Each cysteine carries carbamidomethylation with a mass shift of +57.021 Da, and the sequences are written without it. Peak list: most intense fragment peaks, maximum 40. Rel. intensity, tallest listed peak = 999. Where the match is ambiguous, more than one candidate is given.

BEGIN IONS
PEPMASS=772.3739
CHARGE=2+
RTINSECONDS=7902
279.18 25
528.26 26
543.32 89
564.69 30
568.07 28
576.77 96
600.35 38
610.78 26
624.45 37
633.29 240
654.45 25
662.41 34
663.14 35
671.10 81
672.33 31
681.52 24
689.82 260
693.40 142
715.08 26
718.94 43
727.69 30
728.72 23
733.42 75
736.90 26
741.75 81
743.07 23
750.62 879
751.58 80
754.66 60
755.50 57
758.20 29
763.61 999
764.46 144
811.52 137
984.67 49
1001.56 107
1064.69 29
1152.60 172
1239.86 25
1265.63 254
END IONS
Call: [Carbamyl]-DERVGPNPDELLF
Probability: 0.80
Competing matches: something else [0.20]
Assignments: y2 at 279.18, y6 at 733.42, y9 at 1001.56, y12(2+) at 693.40, b4 at 543.32, b5 at 600.35, b7 at 811.52, b10 at 1152.60, b10(2+) at 576.77, b11 at 1265.63, b11(2+) at 633.29, b12(2+) at 689.82, y9-NH3 at 984.67, prec-H2O(2+) at 763.61

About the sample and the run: Source organism: Bacillus subtilis subsp. subtilis str. 168. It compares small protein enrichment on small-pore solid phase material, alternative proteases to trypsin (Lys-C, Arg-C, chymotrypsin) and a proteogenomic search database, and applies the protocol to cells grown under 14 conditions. Sample conditions: strain: 168 trp+; material: cells; extract: Lys-C digest; method: LTQ Orbitrap Elite, CID. The proteins had been digested by trypsin. The technique used to fragment the peptides was CID. Fragment m/z values are accurate only to about 0.5.